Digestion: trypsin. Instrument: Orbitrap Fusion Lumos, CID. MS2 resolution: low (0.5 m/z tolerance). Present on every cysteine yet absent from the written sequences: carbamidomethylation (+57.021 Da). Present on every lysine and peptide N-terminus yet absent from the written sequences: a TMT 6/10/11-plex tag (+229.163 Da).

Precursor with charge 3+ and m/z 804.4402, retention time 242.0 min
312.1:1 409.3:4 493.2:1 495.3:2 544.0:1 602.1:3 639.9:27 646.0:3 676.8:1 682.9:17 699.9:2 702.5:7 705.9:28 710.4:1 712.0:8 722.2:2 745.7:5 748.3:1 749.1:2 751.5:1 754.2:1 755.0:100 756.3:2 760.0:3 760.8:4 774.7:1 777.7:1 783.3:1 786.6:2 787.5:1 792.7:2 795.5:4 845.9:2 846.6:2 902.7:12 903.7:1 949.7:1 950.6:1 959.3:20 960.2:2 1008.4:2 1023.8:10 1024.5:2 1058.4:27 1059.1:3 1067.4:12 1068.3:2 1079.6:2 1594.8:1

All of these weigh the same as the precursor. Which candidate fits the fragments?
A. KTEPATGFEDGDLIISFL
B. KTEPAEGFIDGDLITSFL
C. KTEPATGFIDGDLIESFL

Choice C (KTEPATGFIDGDLIESFL). Totals of matched b and y ions: 9 for A, 5 for B and 14 for C.

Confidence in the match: 0.99
Annotated peaks: 1008.4 -> y9, 1594.8 -> y15, 409.3 -> b3++, 646.0 -> b8++, 702.5 -> b9++, 760.0 -> b10++, 902.7 -> b13++, 959.3 -> b14++, 1023.8 -> b15++, 1067.4 -> b16++, 1058.4 -> b16-H2O++